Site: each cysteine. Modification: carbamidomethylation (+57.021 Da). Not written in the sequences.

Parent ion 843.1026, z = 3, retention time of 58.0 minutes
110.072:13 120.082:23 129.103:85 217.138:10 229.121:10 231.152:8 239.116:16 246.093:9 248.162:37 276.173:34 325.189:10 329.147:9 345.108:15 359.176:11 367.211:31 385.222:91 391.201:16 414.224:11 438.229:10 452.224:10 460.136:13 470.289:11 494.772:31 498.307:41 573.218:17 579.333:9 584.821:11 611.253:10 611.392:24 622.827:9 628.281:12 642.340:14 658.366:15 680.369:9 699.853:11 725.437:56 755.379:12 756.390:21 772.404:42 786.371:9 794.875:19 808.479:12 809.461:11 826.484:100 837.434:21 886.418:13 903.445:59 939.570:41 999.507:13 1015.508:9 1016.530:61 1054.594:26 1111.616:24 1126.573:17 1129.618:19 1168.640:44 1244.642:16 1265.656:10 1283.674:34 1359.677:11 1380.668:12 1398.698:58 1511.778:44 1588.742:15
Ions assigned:
248.162  y2+
385.222  y3+
498.307  y4+
611.392  y5+
725.437  y6+
826.484  y7+
939.570  y8+
470.289  y8++
1054.594  y9+
1111.616  y10+
1168.640  y11+
584.821  y11++
1283.674  y12+
642.340  y12++
1398.698  y13+
699.853  y13++
1511.778  y14+
756.390  y14++
1126.573  y21++
276.173  b2+
391.201  b3+
658.366  b6+
772.404  b7+
903.445  b8+
452.224  b8++
1016.530  b9+
1129.618  b10+
1244.642  b11+
622.827  b11++
1359.677  b12+
1588.742  b15+
794.875  b15++
1015.508  b19++
129.103  y1-H2O+
367.211  y3-H2O+
808.479  y7-H2O+
809.461  y7-NH3+
1265.656  y12-H2O+
755.379  b7-NH3+
886.418  b8-NH3+
999.507  b9-NH3+
837.434  precursor-NH3+++
229.121  internal-LD
239.116  internal-HT
246.093  internal-NM
325.189  internal-PLN
345.108  internal-DDGG
359.176  internal-LNM
110.072  H immonium
120.082  F immonium
Top candidate: FKDGPLNMILDDGGDLTNLIHTK - 0.99
Formula: C111H179N29O36S; Protein match: Adenosylhomocysteinase (AHCY, P23526); Protein positions: 120-142; Neutral mass: 2526.286 Da; Stretches of unproven order: F1-K2, G4-L6, T22-K23

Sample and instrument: Derived from Homo sapiens. Tandem mass spectra were obtained by HCD.